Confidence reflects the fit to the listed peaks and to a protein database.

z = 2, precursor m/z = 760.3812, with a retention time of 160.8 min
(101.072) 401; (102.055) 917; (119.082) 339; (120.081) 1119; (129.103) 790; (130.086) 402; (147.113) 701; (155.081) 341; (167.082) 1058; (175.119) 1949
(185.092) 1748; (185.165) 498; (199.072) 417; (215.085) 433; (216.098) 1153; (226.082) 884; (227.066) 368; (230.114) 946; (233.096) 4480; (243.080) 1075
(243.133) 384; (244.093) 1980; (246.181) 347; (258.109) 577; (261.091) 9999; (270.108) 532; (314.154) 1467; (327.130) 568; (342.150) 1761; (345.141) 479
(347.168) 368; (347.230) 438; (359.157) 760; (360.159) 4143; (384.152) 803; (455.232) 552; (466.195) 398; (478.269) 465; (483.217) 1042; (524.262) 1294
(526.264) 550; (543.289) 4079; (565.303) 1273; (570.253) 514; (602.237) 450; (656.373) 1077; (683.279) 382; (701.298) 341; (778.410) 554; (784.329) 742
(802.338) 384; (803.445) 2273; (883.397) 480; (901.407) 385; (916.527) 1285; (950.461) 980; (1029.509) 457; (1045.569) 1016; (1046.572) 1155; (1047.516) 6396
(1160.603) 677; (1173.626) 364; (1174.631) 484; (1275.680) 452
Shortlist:
  EMVLPGDNVSMTVK (0.99)
Mods: none | Molecular formula: C64H110N16O22S2 | Matched intensity: 54% | Bonds covered: 10 of 13 | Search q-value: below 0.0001 | Protein: Elongation factor Tu (tuf1, Q79G84) | Protein's organism: Bordetella bronchiseptica | Neutral mass: 1518.748 Da
Marked peaks: a1 102.06, y1-18 129.10, y1-17 130.09, y1 147.11, internal-PG 155.08, a2 233.10, b2-18 243.08, y2 246.18, b2 261.09, internal-PGD 270.11, b3-18 342.15, y3 347.23, b3 360.16, internal-PGDN 384.15, b4-18 455.23, y4 478.27, internal-PGDNV 483.22, y10^2 524.26, y5 565.30, internal-PGDNVS 570.25, y7 778.41, y9 950.46, y10-18 1029.51, y10 1047.52, y11 1160.60
Likely also present: NETQEIFIPVGDR [z=2] - y1 175.12, b2 244.09, b3 345.14, y3 347.17, y5 543.29, y6 656.37, y7 803.45, y8 916.53, y9 1045.57, y10 1173.63

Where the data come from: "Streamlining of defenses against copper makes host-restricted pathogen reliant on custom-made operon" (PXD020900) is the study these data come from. Organism: Bordetella bronchiseptica. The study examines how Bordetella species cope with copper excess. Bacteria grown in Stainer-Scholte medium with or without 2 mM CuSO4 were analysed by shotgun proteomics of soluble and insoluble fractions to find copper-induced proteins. Sample details: material: cells; medium: Stainer-Scholte medium. Digestion protease: trypsin. The spectra were recorded on Q Exactive.